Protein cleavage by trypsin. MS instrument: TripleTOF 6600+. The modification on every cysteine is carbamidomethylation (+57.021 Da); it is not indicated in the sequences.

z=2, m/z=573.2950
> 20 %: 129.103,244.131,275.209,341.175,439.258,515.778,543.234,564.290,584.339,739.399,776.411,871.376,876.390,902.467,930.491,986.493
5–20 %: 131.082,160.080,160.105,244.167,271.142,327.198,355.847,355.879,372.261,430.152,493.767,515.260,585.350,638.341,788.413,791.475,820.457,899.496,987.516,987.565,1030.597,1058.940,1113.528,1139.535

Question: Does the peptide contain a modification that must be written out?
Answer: None to report.

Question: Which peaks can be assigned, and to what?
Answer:
ion	m/z
y2 +KK	275.209
y5 +TFD	638.341
y6 +T	739.399
y7 +Y	902.467
y8++ +K	515.778
b2 +DK	244.131
b7	871.376
y1-H2O	129.103
precursor-H2O++	564.290

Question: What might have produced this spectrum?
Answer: DKYTTFDKK
Probability correct: 0.99

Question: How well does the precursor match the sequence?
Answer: Taking 573.2955 as the calculated m/z, the error equals -0.9 ppm.

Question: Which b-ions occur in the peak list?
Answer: b2 and b7.